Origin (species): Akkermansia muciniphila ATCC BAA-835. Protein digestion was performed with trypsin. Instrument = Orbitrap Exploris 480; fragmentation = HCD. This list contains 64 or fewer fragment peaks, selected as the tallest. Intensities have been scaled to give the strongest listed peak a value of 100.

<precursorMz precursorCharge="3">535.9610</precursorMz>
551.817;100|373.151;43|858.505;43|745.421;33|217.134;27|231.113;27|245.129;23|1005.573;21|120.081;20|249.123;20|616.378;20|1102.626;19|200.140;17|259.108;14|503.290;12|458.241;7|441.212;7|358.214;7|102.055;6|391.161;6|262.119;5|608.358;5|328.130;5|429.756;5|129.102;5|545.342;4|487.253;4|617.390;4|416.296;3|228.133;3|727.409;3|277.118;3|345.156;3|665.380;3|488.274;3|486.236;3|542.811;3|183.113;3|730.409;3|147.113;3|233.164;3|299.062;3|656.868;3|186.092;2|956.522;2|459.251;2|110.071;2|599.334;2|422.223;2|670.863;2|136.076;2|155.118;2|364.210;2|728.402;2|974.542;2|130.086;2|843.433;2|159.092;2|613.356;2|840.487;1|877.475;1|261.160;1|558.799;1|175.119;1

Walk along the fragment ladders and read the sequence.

The neutral mass of the precursor (m/z 535.9610, 3+) is 1604.861 Da.

y series, read from the C-terminus, starting from water plus a proton (19.018):
y1 147.113: +128.095 = K
y3 416.296: +269.183 = possibly L/I + R
y4 545.342: +129.046 = E
y5 616.378: +71.036 = A
y6 745.421: +129.043 = E
y7 858.505: +113.084 = L/I
y8 1005.573: +147.068 = F
y9 1102.626: +97.053 = P
Interval from the last y ion to the full peptide (MH+): 503.24 = residues not identified by this step

With a proton (1.007) as the starting point, the b ladder from the N-terminus reads:
b2 277.118: +276.111 = possibly E + F
b3 391.161: +114.043 = N

Joining the ladders at b 391.161 and y 1102.626: 113.09 = L/I

From these steps alone: [276.111]NLPFLEAE[269.183]K. L stands for leucine or isoleucine, which have the same mass.

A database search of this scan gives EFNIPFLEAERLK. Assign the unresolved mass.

EF weighs 276.111, for the gap of 276.111.
RL weighs 269.185, for the gap of 269.183.
Peptide mass: 1604.856 Da (calculated).

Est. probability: 0.99
Annotation: 147.113 [y1]; 416.296 [y3]; 545.342 [y4]; 616.378 [y5]; 745.421 [y6]; 858.505 [y7]; 429.756 [y7++]; 1005.573 [y8]; 503.290 [y8++]; 1102.626 [y9]; 551.817 [y9++]; 608.358 [y10++]; 665.380 [y11++]; 277.118 [b2]; 391.161 [b3]; 129.102 [y1-H2O]; 130.086 [y1-NH3]; 200.140 [y3-NH3++]; 727.409 [y6-H2O]; 364.210 [y6-H2O++]; 840.487 [y7-H2O]; 542.811 [y9-H2O++]; 656.868 [y11-NH3++]; 259.108 [b2-H2O]; 373.151 [b3-H2O]; 486.236 [b4-H2O]; 843.433 [b7-H2O]; 102.055 [a1]; 249.123 [a2]; 217.134 [int. PF-CO]; 228.133 [int. NI]; 233.164 [int. FL-CO]; 245.129 [int. PF]; 261.160 [int. FL]; 262.119 [int. FN]; 358.214 [int. IPF]; 487.253 [int. PFLE]; 120.081 [imm F]